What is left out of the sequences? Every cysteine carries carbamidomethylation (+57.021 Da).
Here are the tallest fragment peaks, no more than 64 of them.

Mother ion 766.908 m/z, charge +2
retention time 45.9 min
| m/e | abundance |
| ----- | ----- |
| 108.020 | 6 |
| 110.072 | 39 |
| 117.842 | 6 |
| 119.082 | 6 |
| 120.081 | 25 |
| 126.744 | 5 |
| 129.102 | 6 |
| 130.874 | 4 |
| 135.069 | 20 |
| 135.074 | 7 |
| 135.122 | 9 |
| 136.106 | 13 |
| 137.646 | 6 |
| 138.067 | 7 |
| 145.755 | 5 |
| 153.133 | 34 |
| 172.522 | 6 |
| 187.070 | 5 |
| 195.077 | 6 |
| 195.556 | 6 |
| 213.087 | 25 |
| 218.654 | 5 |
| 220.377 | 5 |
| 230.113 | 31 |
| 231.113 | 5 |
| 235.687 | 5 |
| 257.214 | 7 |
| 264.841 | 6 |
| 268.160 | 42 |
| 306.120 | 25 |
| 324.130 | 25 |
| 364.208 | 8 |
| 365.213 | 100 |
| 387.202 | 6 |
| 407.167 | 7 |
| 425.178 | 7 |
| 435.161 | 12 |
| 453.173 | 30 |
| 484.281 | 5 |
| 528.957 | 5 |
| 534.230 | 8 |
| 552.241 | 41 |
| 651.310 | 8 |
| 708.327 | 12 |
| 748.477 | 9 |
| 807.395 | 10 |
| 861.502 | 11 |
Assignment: EGHEVVGVFTIPDK(+6)
P(correct): 99%
Other possibilities: n/a
Modifications: a heavy SILAC label on K14
Formula: C63[13C]6H107N17O22
Share of listed intensity explained: 69%
Bond coverage: 10 of 13
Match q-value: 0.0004
Organism: Mus musculus
Stretches of unproven order: E1-G2, F9-I11
Peak labels: 110.072 [immonium H], 120.081 [immonium F], 135.122 [y1-H2O], 136.106 [y1-NH3], 153.133 [y1], 187.070 [b2], 213.087 [internal PD], 268.160 [y2], 306.120 [b3-H2O], 324.130 [b3], 365.213 [y3], 425.178 [a4], 435.161 [b4-H2O], 453.173 [b4], 534.230 [b5-H2O], 552.241 [b5], 651.310 [b6], 708.327 [b7], 807.395 [b8]

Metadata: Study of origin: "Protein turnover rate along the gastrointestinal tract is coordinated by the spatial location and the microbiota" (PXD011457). Species of origin: Mus musculus. Proteolytic enzyme: trypsin. Tandem mass spectra were obtained by HCD.